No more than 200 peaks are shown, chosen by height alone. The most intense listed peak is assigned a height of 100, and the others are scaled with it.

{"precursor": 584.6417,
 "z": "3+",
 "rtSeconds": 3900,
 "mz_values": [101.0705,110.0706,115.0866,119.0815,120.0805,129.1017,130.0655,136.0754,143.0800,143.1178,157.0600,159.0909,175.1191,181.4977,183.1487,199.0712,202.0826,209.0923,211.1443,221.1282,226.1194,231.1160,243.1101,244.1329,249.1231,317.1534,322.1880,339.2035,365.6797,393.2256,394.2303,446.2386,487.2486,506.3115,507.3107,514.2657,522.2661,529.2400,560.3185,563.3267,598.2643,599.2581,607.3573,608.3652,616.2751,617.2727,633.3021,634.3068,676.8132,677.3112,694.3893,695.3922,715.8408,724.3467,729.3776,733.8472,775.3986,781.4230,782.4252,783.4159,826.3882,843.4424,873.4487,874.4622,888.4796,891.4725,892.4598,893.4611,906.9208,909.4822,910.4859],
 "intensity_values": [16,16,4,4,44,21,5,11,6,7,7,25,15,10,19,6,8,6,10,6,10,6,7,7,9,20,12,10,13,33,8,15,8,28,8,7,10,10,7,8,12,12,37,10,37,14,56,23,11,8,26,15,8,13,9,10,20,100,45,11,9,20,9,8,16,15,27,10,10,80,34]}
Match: DKFNQPLQSSTLAFR, probability 99%
Modifications: none | Chemical formula: C78H122N22O24 | Precursor error: +1.7 ppm | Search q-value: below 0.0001 | Neutral mass: 1750.903 Da | Order taken from the database: D1-K2, F3-Q5
Labelled peaks: 175.12 -> y1 | 322.19 -> y2 | 393.23 -> y3 | 506.31 -> y4 | 607.36 -> y5 | 694.39 -> y6 | 781.42 -> y7 | 909.48 -> y8 | 560.32 -> y10(2+) | 244.13 -> b2 | 633.30 -> b5 | 317.15 -> b5(2+) | 365.68 -> b6(2+) | 843.44 -> b7 | 891.47 -> y8-18 | 892.46 -> y8-17 | 446.24 -> y8-18(2+) | 226.12 -> b2-18 | 616.28 -> b5-17 | 183.15 -> internal PL-28 | 211.14 -> internal PL | 243.11 -> internal NQ | 339.20 -> internal QPL | 101.07 -> Q immonium | 120.08 -> F immonium | 394.23 -> y3 13C | 507.31 -> y4 13C | 608.37 -> y5 13C | 617.27 -> b5-17 13C | 634.31 -> b5 13C | 695.39 -> y6 13C | 782.43 -> y7 13C | 893.46 -> y8-17 13C | 910.49 -> y8 13C

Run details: Sample species: Toxoplasma gondii ME49. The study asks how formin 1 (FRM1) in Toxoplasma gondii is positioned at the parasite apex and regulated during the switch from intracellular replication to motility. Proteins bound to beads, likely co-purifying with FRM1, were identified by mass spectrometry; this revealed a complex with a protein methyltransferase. The sample: strain: ME49; extract: in-gel tryptic digest. Cleavage enzyme: trypsin. Which instrument? Orbitrap Eclipse.